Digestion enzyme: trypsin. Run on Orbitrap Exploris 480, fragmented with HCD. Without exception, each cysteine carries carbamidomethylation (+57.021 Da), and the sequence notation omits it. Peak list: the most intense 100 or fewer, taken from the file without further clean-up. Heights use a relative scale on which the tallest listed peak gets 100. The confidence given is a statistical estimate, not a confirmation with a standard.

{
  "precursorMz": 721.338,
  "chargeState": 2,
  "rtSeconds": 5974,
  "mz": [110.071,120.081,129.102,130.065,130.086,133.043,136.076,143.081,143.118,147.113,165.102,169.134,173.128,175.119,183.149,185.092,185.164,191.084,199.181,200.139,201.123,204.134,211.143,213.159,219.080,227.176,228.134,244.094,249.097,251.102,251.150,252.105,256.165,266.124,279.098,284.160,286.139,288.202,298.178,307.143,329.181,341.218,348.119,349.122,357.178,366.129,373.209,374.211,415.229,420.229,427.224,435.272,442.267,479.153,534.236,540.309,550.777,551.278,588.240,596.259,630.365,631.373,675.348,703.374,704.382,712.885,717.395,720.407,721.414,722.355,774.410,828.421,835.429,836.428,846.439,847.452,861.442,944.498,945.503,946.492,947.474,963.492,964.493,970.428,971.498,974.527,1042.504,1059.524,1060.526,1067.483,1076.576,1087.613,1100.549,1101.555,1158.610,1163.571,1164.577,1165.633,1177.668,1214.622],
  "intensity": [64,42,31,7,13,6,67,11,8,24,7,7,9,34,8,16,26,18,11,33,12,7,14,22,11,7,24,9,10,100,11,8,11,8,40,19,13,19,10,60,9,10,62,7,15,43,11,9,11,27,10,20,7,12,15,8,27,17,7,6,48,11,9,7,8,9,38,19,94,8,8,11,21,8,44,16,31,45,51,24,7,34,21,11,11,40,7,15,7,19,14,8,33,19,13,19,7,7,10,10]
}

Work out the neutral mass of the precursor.
1440.661 Da, i.e. (m/z − 1.00728) × 2.

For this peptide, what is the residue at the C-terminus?
Residue: lysine (K).

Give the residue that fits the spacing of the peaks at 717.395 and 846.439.
Here the gap is 129.044, a match for glutamate (E) with its residue mass of 129.043.

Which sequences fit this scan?
DYSMVESPLICK
P(correct): 0.99

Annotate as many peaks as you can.
y1-H2O+ 129.102 | y1-NH3+ 130.086 | imm(C(cam)) 133.043 | imm(Y) 136.076 | y1+ 147.113 | a2+ 251.102 | a2+ 13C 252.105 | b2+ 279.098 | SPL internal 298.178 | y2+ 307.143 | b3-H2O+ 348.119 | b3-H2O+ 13C 349.122 | b3+ 366.129 | y3+ 420.229 | b4-H2O+ 479.153 | y5+ 630.365 | y5+ 13C 631.373 | y6+ 717.395 | y7-H2O+ 828.421 | y7+ 846.439 | y8+ 945.503 | y9-NH3+ 1059.524 | y9-NH3+ 13C 1060.526 | y10+ 1163.571 | y10+ 13C 1164.577
Probably mixed in: NLLHQDAVDLFR [z=2] - y1+ 175.119 | b2+ 228.134 | b3+ 341.218 | y3+ 435.272 | y6+ 720.407 | y7+ 835.429 | y8+ 963.492 | y9+ 1100.549